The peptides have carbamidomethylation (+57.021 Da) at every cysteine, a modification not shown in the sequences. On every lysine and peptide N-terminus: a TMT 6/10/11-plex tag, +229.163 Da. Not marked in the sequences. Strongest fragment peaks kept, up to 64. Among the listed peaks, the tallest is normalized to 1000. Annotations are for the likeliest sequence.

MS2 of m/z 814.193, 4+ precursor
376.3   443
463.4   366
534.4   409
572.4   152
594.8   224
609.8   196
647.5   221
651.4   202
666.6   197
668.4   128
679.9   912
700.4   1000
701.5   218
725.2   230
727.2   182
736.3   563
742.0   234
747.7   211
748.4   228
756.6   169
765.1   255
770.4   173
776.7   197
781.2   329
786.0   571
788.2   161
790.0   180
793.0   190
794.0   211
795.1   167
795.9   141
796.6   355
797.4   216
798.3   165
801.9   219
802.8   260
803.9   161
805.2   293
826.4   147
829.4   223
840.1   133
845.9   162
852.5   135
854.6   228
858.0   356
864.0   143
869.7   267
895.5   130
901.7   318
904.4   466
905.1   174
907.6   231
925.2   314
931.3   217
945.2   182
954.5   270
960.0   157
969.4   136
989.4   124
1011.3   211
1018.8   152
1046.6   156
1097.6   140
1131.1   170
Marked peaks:
- y1 +K, 376.3
- y2 +S, 463.4
- y3 +A, 534.4
- y4 +L, 647.5
- y13^2, 790.0
- y16^2 +GTA, 904.4
- y18^2 +LD, 1018.8
- b5, 700.4
- b7 +PG, 854.6
- b15-H2O^2, 794.0
- b5 13C, 701.5
Putative peptide: ATVQAPGPPGLLDGTADDATTVDTLLASK 90%
Modifications: only the fixed ones | Chemical formula: C136[13C]8H239N33[15N]2O49 | Calculated monoisotopic mass: 3252.7495 Da | Share of listed intensity explained: 24% | Bonds covered: 9 of 28 | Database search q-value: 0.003 | From protein: Integrator complex assembly factor BRAT1 (BRAT1, Q6PJG6) | Residues: 330-358 | Taxon: Homo sapiens | Order taken from the database: A1-A5, P6-G7, P8-L11, L12-D13, G14-A16, D17-L25

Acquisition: This sample is of Homo sapiens origin. Cleavage enzyme: trypsin. Instrument: Orbitrap Fusion Lumos, CID. Fragments were measured at unit resolution, so match them within 0.5 m/z.